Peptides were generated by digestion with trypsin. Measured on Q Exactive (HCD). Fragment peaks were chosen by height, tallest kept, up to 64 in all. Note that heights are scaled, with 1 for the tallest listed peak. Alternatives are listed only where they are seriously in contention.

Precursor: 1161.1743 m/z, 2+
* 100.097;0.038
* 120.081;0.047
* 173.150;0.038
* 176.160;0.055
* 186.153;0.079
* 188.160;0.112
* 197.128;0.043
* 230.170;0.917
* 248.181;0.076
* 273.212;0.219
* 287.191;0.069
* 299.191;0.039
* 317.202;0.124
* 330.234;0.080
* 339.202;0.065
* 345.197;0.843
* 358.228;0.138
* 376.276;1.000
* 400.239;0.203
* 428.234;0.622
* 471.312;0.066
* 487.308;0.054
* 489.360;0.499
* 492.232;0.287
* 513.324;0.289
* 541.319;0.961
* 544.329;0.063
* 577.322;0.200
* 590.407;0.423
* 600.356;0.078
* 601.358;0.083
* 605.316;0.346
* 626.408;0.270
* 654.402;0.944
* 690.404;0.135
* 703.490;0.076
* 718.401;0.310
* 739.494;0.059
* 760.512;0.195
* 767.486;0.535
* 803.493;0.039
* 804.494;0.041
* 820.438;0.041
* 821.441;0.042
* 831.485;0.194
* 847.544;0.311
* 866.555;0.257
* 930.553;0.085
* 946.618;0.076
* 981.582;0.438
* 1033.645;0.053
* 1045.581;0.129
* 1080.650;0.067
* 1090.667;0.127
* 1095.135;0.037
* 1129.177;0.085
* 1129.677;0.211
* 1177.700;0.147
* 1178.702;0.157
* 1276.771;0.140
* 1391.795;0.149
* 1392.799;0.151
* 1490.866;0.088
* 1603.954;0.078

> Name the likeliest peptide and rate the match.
{"(+229.16)-DM(+15.99)LILVDVSGSVSGLTLK(+229.16)": 0.99}

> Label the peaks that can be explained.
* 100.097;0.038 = ?
* 120.081;0.047 = ?
* 173.150;0.038 = ?
* 176.160;0.055 = ?
* 186.153;0.079 = ?
* 188.160;0.112 = ?
* 197.128;0.043 = ?
* 230.170;0.917 = cleaved tag
* 248.181;0.076 = ?
* 273.212;0.219 = ?
* 287.191;0.069 = ?
* 299.191;0.039 = ?
* 317.202;0.124 = a1
* 330.234;0.080 = ?
* 339.202;0.065 = ?
* 345.197;0.843 = b1
* 358.228;0.138 = ?
* 376.276;1.000 = y1
* 400.239;0.203 = ?
* 428.234;0.622 = b2-CH4SO
* 471.312;0.066 = ?
* 487.308;0.054 = ?
* 489.360;0.499 = y2
* 492.232;0.287 = b2
* 513.324;0.289 = ?
* 541.319;0.961 = b3-CH4SO
* 544.329;0.063 = ?
* 577.322;0.200 = a3
* 590.407;0.423 = y3
* 600.356;0.078 = ?
* 601.358;0.083 = ?
* 605.316;0.346 = b3
* 626.408;0.270 = ?
* 654.402;0.944 = b4-CH4SO
* 690.404;0.135 = a4
* 703.490;0.076 = y4
* 718.401;0.310 = b4
* 739.494;0.059 = ?
* 760.512;0.195 = y5
* 767.486;0.535 = b5-CH4SO
* 803.493;0.039 = a5
* 804.494;0.041 = ?
* 820.438;0.041 = ?
* 821.441;0.042 = ?
* 831.485;0.194 = b5
* 847.544;0.311 = y6
* 866.555;0.257 = b6-CH4SO
* 930.553;0.085 = b6
* 946.618;0.076 = y7
* 981.582;0.438 = b7-CH4SO
* 1033.645;0.053 = y8
* 1045.581;0.129 = b7
* 1080.650;0.067 = b8-CH4SO
* 1090.667;0.127 = y9
* 1095.135;0.037 = ?
* 1129.177;0.085 = prec-CH4SO^2
* 1129.677;0.211 = prec-CH4SO^2 iso1
* 1177.700;0.147 = y10
* 1178.702;0.157 = y10 iso1
* 1276.771;0.140 = y11
* 1391.795;0.149 = y12
* 1392.799;0.151 = y12 iso1
* 1490.866;0.088 = y13
* 1603.954;0.078 = y14

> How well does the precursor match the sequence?
Theory gives m/z 1161.1737; the error is then +0.5 ppm.